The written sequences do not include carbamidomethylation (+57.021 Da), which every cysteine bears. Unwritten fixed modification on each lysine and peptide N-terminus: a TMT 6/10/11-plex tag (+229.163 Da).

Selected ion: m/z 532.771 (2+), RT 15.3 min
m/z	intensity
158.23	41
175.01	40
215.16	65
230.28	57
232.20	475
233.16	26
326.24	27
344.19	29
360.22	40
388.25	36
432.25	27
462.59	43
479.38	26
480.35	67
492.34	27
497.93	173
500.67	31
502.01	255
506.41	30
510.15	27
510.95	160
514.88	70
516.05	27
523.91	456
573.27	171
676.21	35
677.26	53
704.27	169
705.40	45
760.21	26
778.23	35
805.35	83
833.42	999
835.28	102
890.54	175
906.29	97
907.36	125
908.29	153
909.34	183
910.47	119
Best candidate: GTGQMEGR
Confidence in the match: near certain, 99%
Mods: only the fixed ones
Formula: C39[13C]4H74N13[15N]O15S
Calculated monoisotopic mass: 1063.5283 Da
Explained intensity: 61%
Backbone bonds with an ion: 6 of 7
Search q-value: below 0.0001
Protein match: Ras GTPase-activating protein-binding protein 2 (G3bp2, P97379)
Protein's organism: Mus musculus
Order not shown by the fragments: G3-Q4
Matched peaks:
158.23	41	?
175.01	40	y1
215.16	65	y2-NH3
230.28	57	?
232.20	475	y2
233.16	26	?
326.24	27	?
344.19	29	y3-NH3
360.22	40	a2
388.25	36	b2
432.25	27	?
462.59	43	?
479.38	26	?
480.35	67	?
492.34	27	y4
497.93	173	?
500.67	31	?
502.01	255	?
506.41	30	?
510.15	27	?
510.95	160	?
514.88	70	?
516.05	27	?
523.91	456	p-H2O 2+
573.27	171	b4
676.21	35	?
677.26	53	y6
704.27	169	b5
705.40	45	b5 M+1
760.21	26	y7-H2O
778.23	35	y7
805.35	83	a6
833.42	999	b6
835.28	102	?
890.54	175	b7
906.29	97	?
907.36	125	?
908.29	153	?
909.34	183	?
910.47	119	?

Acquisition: Sampled organism(s): Mus musculus. Proteins were digested with trypsin. Precursors were fragmented using CID. Fragment m/z values are accurate only to about 0.5.